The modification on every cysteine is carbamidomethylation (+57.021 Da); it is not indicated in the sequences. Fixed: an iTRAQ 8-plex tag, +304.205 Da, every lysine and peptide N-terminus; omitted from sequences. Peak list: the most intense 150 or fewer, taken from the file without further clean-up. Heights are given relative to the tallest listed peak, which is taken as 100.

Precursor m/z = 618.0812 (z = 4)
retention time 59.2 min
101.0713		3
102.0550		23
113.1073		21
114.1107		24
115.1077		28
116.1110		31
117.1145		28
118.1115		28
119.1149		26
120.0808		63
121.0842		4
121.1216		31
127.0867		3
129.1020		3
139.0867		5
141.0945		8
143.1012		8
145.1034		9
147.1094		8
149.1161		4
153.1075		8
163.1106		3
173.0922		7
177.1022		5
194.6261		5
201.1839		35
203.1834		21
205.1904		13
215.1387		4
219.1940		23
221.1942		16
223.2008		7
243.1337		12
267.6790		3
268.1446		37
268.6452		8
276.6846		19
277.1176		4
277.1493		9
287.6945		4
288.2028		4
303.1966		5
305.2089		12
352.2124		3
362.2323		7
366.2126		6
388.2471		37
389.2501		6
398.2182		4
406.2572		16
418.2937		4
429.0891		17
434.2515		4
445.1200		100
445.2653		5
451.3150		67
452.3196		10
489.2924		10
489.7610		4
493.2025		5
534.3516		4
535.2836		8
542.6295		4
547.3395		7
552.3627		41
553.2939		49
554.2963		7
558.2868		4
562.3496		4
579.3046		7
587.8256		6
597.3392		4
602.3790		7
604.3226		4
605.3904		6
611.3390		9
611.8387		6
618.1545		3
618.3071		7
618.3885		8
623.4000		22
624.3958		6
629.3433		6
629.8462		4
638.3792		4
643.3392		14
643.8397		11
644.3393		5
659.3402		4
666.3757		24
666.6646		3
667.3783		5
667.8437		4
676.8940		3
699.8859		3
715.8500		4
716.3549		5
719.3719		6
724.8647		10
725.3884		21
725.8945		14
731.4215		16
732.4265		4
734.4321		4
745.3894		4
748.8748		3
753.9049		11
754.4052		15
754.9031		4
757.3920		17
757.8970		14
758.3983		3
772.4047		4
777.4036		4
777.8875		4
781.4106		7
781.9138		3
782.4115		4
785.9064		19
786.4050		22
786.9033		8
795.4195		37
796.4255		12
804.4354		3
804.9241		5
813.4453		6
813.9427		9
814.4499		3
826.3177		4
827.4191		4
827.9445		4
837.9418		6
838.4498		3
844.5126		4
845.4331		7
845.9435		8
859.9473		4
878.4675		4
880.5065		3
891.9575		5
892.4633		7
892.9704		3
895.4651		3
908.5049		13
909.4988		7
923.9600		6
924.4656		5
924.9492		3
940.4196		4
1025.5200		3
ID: TM(ox)LELLNQLDGFEATK with a sodium ion in place of a proton (+21.982 Da); the site is not settled
Confidence: 0.90
Could also be: none
Neutral mass: 2468.296 Da
Matched peaks: 451.32 y1, 553.29 b2, 552.36 y2, 795.42 b4, 121.12 reporter ion, 116.11 reporter ion, 117.11 reporter ion, 118.11 reporter ion, 115.11 reporter ion, 119.11 reporter ion, 114.11 reporter ion, 666.38 b3, 102.06 imm E, 623.40 y3, 113.11 reporter ion, 276.68 y2^2+, 731.42 b4-CH4SO, 406.26 b1, 908.50 b5, 796.43 b4 iso1, 305.21 cleaved tag, 724.86 y10^2+, 452.32 y1 iso1, 489.29 b2-CH4SO, 535.28 b2-H2O, 554.30 b2 iso1, 781.41 y11^2+, 909.50 b5 iso1, 602.38 b3-CH4SO, 624.40 y3 iso1, 605.39 y3-H2O, 837.94 y12^2+, 303.20 y3-H2O^2+, 493.20 NQLD(na) internal, 716.35 y10-NH3^2+, 667.38 b3 iso1, 844.51 b5-CH4SO, 638.38 a3, 734.43 y4-H2O, 732.43 b4-CH4SO iso1, 777.40 b4-H2O, 772.40 y11-H2O^2+, 534.35 y2-H2O, 667.84 y9^2+, 782.41 y11^2+ iso2, 101.07 imm Q, 267.68 y2-H2O^2+, 838.45 y12^2+ iso1, 781.91 y11^2+ iso1, 880.51 a5

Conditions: Sample origin: Rattus rattus. Experimental condition: material: INS-1E insulinoma cells; strain: INS-1E. Digestion: trypsin. Instrument: LTQ Orbitrap Velos, HCD.